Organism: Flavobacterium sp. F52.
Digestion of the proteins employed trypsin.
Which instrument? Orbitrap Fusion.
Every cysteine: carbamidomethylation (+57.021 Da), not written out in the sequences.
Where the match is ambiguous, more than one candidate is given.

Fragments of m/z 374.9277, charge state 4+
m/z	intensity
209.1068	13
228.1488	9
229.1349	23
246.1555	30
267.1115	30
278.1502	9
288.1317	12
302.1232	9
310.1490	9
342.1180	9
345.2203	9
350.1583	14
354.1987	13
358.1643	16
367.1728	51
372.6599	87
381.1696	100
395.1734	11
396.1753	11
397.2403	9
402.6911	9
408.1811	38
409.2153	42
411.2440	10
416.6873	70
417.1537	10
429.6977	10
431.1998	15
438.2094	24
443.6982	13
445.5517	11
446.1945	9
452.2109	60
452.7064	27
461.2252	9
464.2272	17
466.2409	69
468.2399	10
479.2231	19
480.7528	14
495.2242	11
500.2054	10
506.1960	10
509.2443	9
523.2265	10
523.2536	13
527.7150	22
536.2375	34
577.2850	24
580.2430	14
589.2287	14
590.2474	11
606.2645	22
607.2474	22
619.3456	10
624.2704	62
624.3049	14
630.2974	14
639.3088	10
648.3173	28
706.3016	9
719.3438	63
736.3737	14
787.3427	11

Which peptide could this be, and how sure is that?
#1 HEQGATHAAQGYAR, 0.99

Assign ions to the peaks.
246.1555 y2 | 409.2153 y3 | 466.2409 y4 | 736.3737 y7 | 523.2536 y10++ | 267.1115 b2 | 395.1734 b3 | 523.2265 b5 | 624.2704 b6 | 381.1696 b7++ | 416.6873 b8++ | 452.2109 b9++ | 648.3173 y6-NH3 | 719.3438 y7-NH3 | 479.2231 y9-NH3++ | 506.1960 b5-NH3 | 606.2645 b6-H2O | 607.2474 b6-NH3 | 372.6599 b7-NH3++ | 408.1811 b8-NH3++ | 443.6982 b9-NH3++ | 536.2375 b11-NH3++ | 367.1728 a3 | 310.1490 internal ATH

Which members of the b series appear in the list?
b2, b3, b5, b6, b7, b8 and b9.